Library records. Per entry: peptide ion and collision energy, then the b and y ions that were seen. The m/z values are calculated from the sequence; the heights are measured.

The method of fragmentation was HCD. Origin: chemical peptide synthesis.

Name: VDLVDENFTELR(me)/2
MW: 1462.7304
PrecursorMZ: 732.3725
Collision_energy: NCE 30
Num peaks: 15
189.135 70 y1
215.103 250 b2
302.219 100 y2
328.187 509 b3
427.255 30 b4
431.261 40 y3
532.309 130 y4
542.282 10 b5
679.377 150 y5
793.420 220 y6
922.463 230 y7
1037.490 999 y8
1136.558 410 y9
1249.642 80 y10
1364.669 40 y11

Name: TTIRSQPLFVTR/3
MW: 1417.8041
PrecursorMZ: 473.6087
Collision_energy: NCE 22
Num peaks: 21
203.103 150 b2
261.655 70 y4^2
276.167 50 y2
344.193 190 b6^2
366.724 340 y6^2
375.235 240 y3
392.719 350 b7^2
449.261 140 b8^2
472.288 10 b4
522.303 999 y4
522.795 50 b9^2
552.320 50 y9^2
559.320 10 b5
608.862 659 y10^2
635.388 100 y5
659.385 180 y11^2
687.378 509 b6
732.440 230 y6
897.515 90 b8
947.531 10 y8
1044.584 10 b9

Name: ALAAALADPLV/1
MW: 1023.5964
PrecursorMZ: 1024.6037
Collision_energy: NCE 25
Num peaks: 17
185.128 30 b2
231.170 20 y2
256.166 150 b3
327.203 400 b4
328.223 420 y3
398.240 969 b5
443.250 200 y4
511.324 999 b6
514.287 50 y5
582.361 549 b7
627.371 110 y6
697.388 919 b8
698.408 90 y7
769.445 40 y8
794.441 60 b9
840.483 20 y9
907.525 110 b10

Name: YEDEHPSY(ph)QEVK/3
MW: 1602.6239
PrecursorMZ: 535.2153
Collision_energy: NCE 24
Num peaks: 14
147.113 40 y1
246.181 60 y2
293.113 170 b2
408.140 30 b3
465.702 220 y7^2
534.232 90 y8^2
598.753 70 y9^2
615.211 20 b9^2
656.266 999 y10^2
674.242 60 b5
679.732 30 b10^2
720.788 579 y11^2
833.344 20 y6
930.397 160 y7

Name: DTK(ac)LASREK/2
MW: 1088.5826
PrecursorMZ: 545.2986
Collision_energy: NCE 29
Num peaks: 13
147.113 460 y1
217.082 70 b2
276.155 60 y2
387.187 559 b3
432.257 50 y3
437.261 709 y7^2
487.785 400 y8^2
500.271 110 b4
519.289 400 y4
590.326 999 y5
703.410 969 y6
873.515 200 y7
943.484 220 b8

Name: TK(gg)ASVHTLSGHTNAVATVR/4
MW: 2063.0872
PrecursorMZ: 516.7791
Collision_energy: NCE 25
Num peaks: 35
175.119 100 y1
344.193 190 b2
369.698 400 b6^2
375.235 170 y3
409.226 40 y12^3
411.883 170 b11^3
415.230 70 b3
416.238 100 y8^2
445.565 200 b12^3
446.272 829 y4
476.764 50 b8^2
483.580 420 b13^3
484.767 120 y9^2
488.595 180 y14^3
502.262 320 b4
507.259 869 b14^3
513.278 270 y10^2
520.280 50 b9^2
540.281 80 b15^3
545.341 450 y5
548.791 100 b10^2
550.629 90 y16^3
556.794 320 y11^2
574.308 999 y17^3
601.330 240 b5
613.336 480 y12^2
616.378 410 y6
655.020 220 y18^3
663.860 829 y13^2
667.844 60 b12^2
724.866 60 b13^2
730.421 330 y7
732.389 60 y14^2
760.384 180 b14^2
831.468 90 y8

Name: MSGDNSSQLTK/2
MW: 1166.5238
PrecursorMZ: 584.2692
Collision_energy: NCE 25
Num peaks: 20
147.113 160 y1
219.080 430 b2
248.160 220 y2
276.101 40 b3
361.245 110 y3
391.128 110 b4
475.233 70 y9^2
489.303 60 y4
505.171 60 b5
518.749 290 y10^2
576.335 150 y5
592.203 20 b6
663.367 220 y6
777.410 250 y7
807.294 20 b8
892.437 130 y8
920.378 60 b9
949.458 999 y9
1021.425 30 b10
1036.491 839 y10

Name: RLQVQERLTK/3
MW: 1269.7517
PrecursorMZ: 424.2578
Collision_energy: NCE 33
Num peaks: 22
147.113 270 y1
199.629 120 b3^2
248.160 100 y2
249.163 20 b4^2
259.176 20 y4^2
270.192 509 b2
361.245 30 y3
387.727 30 y6^2
398.251 999 b3
437.261 20 y7^2
455.764 769 b7^2
497.319 320 b4
512.307 120 b8^2
517.346 80 y4
557.833 20 y9^2
562.830 260 b9^2
625.378 90 b5
646.388 310 y5
754.421 120 b6
774.447 300 y6
873.515 80 y7
1001.574 20 y8

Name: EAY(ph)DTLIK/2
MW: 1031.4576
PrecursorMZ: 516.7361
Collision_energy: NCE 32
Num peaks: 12
147.113 999 y1
201.087 40 b2
260.197 729 y2
373.281 210 y3
444.117 10 b3
452.215 190 y7^2
474.329 300 y4
559.144 20 b4
589.356 320 y5
660.191 30 b5
832.385 599 y6
903.422 130 y7

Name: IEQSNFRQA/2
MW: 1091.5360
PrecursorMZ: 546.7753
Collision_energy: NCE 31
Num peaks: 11
218.114 30 y2
243.134 360 b2
371.193 60 b3
374.215 150 y3
425.712 30 y7^2
521.283 170 y4
635.326 210 y5
722.358 679 y6
850.417 999 y7
875.437 30 b7
979.459 380 y8

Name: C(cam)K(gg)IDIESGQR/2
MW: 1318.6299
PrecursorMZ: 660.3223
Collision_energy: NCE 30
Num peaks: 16
175.119 70 y1
303.178 20 y2
360.199 50 y3
403.176 240 b2
447.231 240 y4
459.238 20 y8^2
516.260 240 b3
576.274 310 y5
580.307 50 y9^2
631.287 60 b4
689.358 300 y6
744.371 50 b5
804.385 849 y7
873.413 20 b6
917.469 999 y8
1159.607 30 y9

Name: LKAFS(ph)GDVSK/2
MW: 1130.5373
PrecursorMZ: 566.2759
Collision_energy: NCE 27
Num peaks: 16
147.113 200 y1
234.145 210 y2
242.186 599 b2
313.223 150 b3
333.213 220 y3
448.240 20 y4
460.292 40 b4
505.262 160 y5
509.734 589 y9^2
672.260 110 y6
799.339 140 b7
819.328 110 y7
890.366 999 y8
898.407 50 b8
985.439 60 b9
1018.461 30 y9

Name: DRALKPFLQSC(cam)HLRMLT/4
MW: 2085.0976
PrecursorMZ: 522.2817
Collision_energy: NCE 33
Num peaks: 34
120.066 500 y1
233.150 38 y2
272.135 58 b2
341.206 230 b6^2
343.172 173 b3
385.721 96 y6^2
386.221 77 b10^3
414.740 154 b7^2
456.257 903 b4
465.736 19 y7^2
471.282 96 b8^2
485.250 77 b12^3
501.592 615 y12^3
509.252 77 y8^2
520.291 230 y4
535.311 58 b9^2
573.281 96 y9^2
574.979 442 b14^3
578.827 58 b10^2
584.352 999 b5
618.659 327 b15^3
629.823 346 y10^2
633.375 365 y5
656.354 192 b16^3
658.843 58 b11^2
703.358 327 y11^2
727.372 77 b12^2
751.884 442 y12^2
770.434 154 y6
828.473 38 b7
930.465 58 y7
1017.497 154 y8
1145.555 38 y9
1258.640 38 y10